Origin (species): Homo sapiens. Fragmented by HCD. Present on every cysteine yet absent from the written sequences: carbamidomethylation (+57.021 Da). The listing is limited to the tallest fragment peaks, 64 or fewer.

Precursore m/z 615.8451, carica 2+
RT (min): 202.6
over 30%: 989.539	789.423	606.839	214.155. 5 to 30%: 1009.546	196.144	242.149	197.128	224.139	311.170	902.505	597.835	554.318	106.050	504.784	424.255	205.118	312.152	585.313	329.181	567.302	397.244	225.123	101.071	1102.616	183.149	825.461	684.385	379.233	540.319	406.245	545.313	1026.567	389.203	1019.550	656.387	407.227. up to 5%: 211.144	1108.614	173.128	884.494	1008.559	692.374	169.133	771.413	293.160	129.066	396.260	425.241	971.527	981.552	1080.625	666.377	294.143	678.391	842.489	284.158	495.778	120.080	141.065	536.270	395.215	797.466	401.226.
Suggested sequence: QLSLPRFPSVS (prob. 99%)
Modifications: none
Bond coverage: 9 of 10
Source protein: Proline-rich protein 4 (PRR4, Q16378)
Residues: 101-111
Measured neutral mass: 1229.676 Da
Fragment matches: y9 = 989.539; y7 = 789.423; precursor-H2O++ = 606.839; a2 = 214.155; b9-NH3 = 1009.546; b2 = 242.149; b2-H2O = 224.139; b3-H2O = 311.170; y8 = 902.505; b10-H2O++ = 554.318; y1 = 106.050; b9-H2O++ = 504.784; b4-H2O = 424.255; y2 = 205.118; b3-NH3 = 312.152; int PRFPS = 585.313; b3 = 329.181; b2-NH3 = 225.123; a1 = 101.071; y10 = 1102.616; int LP-CO = 183.149; b7-NH3 = 825.461; int PRFPSV = 684.385; b9 = 1026.567; y4 = 389.203; int LP = 211.144; b10-NH3 = 1108.614; y8-H2O = 884.494; b9-H2O = 1008.559; y6 = 692.374; y7-H2O = 771.413; b4-NH3 = 425.241; y9-H2O = 971.527; b6-NH3 = 678.391; b7 = 842.489; int PSV = 284.158; F immonium = 120.080; y5 = 536.270; y7++ = 395.215; int PRF = 401.226